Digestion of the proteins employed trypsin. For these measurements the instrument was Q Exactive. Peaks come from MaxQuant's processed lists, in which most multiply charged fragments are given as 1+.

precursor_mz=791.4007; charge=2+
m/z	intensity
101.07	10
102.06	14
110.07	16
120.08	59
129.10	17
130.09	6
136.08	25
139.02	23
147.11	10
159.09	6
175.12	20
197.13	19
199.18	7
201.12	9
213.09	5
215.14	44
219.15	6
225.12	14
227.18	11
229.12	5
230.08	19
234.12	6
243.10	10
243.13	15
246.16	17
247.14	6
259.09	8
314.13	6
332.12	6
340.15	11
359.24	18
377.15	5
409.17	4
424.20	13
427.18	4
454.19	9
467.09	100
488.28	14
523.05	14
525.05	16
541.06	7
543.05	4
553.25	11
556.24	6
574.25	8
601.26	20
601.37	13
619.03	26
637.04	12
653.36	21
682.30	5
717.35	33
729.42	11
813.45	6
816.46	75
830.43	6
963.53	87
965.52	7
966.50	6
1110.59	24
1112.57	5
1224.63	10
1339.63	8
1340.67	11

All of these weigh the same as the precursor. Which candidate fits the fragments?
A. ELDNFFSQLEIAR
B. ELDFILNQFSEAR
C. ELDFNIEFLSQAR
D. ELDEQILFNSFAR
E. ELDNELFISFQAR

The answer is ELDNFFSQLEIAR, option A. Per candidate, the matched b and y ions number 11 for A, 4 for B, 5 for C, 4 for D and 5 for E.

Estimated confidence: high, 99%
Explained peaks:
101.07 → Q immonium
102.06 → a1+
120.08 → F immonium
175.12 → y1+
201.12 → LD-CO internal
215.14 → a2+
225.12 → b2-H2O+
229.12 → LD internal
230.08 → DN internal
243.13 → b2+
246.16 → y2+
340.15 → b3-H2O+
359.24 → y3+
377.15 → DNF internal
454.19 → b4-H2O+
488.28 → y4+
601.26 → b5-H2O+
601.37 → y5+
729.42 → y6+
816.46 → y7+
963.53 → y8+
1110.59 → y9+
1224.63 → y10+